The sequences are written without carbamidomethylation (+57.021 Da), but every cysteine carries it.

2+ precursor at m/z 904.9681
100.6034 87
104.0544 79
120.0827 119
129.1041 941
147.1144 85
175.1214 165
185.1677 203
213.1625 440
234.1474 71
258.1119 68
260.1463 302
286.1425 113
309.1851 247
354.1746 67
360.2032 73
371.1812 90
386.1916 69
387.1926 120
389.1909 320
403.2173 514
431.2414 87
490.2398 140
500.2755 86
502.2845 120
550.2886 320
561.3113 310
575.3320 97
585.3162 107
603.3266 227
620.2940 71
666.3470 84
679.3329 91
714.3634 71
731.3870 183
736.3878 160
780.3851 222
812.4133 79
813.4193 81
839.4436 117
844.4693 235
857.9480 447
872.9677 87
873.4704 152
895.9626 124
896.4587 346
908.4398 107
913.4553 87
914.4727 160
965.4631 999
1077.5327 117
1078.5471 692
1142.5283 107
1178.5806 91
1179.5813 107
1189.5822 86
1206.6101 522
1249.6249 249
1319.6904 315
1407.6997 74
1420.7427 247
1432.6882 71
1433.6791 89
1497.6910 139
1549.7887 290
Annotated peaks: 104.05 (immonium M), 120.08 (immonium F), 175.12 (y1), 260.15 (b2), 371.18 (b3-H2O), 386.19 (y3-NH3), 389.19 (b3), 403.22 (y3), 490.24 (b4), 550.29 (y4), 575.33 (a5), 585.32 (b5-H2O), 603.33 (b5), 679.33 (y5), 714.36 (b6-NH3), 731.39 (b6), 780.39 (y6), 839.44 (y14(2+)), 844.47 (b7), 895.96 (precursor-H2O(2+)), 896.46 (precursor-NH3(2+)), 908.44 (y7), 965.46 (y8), 1078.55 (y9), 1189.58 (y10-NH3), 1206.61 (y10), 1319.69 (y11), 1420.74 (y12), 1549.79 (y13)
Peptide candidates:
  MKETLQLGQTEFPMR | firm, 99%
Modifications: none
Monoisotopic mass: 1807.8961 Da
Bonds covered: 13 of 14
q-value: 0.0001
Protein match: Isoleucine--tRNA ligase (ileS, A0AAW9KAK8)
Residues: 3-17
Species: Carnobacterium maltaromaticum
Residues whose order the peaks leave open: P13-M14

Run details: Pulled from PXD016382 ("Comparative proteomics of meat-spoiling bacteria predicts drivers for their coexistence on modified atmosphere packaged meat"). Enzyme: trypsin. Run on Q Exactive HF-X, fragmented with HCD.